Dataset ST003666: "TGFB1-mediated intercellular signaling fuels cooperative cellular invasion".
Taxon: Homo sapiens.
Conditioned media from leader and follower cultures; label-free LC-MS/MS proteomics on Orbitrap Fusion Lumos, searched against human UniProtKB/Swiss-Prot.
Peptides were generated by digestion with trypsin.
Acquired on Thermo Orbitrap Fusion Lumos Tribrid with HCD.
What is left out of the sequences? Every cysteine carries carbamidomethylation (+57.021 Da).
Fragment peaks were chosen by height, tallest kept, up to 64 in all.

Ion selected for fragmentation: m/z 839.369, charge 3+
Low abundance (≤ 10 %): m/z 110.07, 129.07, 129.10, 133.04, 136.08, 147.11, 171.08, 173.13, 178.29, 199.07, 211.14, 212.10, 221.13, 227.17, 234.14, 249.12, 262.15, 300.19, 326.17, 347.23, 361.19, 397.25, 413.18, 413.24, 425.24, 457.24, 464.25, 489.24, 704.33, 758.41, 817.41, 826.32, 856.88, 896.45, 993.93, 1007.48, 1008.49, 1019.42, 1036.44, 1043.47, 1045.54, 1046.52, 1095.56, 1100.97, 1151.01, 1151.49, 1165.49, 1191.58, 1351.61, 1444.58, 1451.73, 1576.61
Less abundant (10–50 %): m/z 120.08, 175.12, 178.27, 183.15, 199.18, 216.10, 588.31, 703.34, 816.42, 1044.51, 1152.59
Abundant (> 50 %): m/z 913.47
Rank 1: TNTNVNCPIECFMPLDVQADR plus a sodium ion in place of a proton (+21.982 Da), site not determined - 90%
Protein: Fibronectin (FN1, P02751)
Organism: Homo sapiens
Measured neutral mass: 2515.085 Da
Annotated peaks:
* 175.12 = y1
* 361.19 = y3
* 489.24 = y4
* 588.31 = y5
* 703.34 = y6
* 816.42 = y7
* 913.47 = y8
* 457.24 = y8^2+
* 1044.51 = y9
* 1191.58 = y10
* 1351.61 = y11
* 856.88 = y14^2+
* 993.93 = y16^2+
* 1043.47 = y17^2+
* 1151.01 = y19^2+
* 216.10 = b2
* 1165.49 = b10
* 896.45 = y8-17
* 199.07 = b2-17
* 413.18 = b4-18
* 183.15 = internal PI-28
* 211.14 = internal PI
* 326.17 = internal PLD
* 425.24 = internal PLDV
* 120.08 = Imm-F
* 133.04 = Imm-C(cam)